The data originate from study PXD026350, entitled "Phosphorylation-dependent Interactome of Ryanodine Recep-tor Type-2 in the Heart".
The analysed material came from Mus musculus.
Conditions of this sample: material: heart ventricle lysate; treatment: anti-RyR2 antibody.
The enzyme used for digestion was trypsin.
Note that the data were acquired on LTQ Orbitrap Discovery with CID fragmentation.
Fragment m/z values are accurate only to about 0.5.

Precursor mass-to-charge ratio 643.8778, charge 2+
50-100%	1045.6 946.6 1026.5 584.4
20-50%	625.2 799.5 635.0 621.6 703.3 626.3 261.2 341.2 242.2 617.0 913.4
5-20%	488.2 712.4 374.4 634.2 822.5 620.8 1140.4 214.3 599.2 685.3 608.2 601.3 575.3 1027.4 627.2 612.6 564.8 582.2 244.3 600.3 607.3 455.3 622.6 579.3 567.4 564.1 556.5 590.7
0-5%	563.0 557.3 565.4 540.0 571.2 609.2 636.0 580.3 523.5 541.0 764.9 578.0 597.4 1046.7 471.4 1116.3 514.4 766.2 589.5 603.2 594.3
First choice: (+57.02)-LAVFSQPIINK, fairly high, 85%
Modifications: carbamidomethylation on the N-terminus
Molecular formula: C60H99N15O16
Theoretical neutral mass: 1285.7394 Da
Intensity explained: 64%
Backbone bonds with an ion: 7 of 10
Protein: Ryanodine receptor 2 (Ryr2, E9Q401)
Residues: 3298-3308
Ion assignments:
ion	m/z
y2	261.2
y3	374.4
y5	584.4
y6	712.4
y7	799.5
y8	946.6
y9	1045.6
y9++	523.5
b2	242.2
b3	341.2
b4	488.2
b5	575.3
b6	703.3
b8	913.4
b9	1026.5
y5-NH3	567.4
b5-H2O	557.3
b6-H2O	685.3
a2	214.3
precursor-H2O++	635.0
b9 iso1	1027.4
y9 iso1	1046.7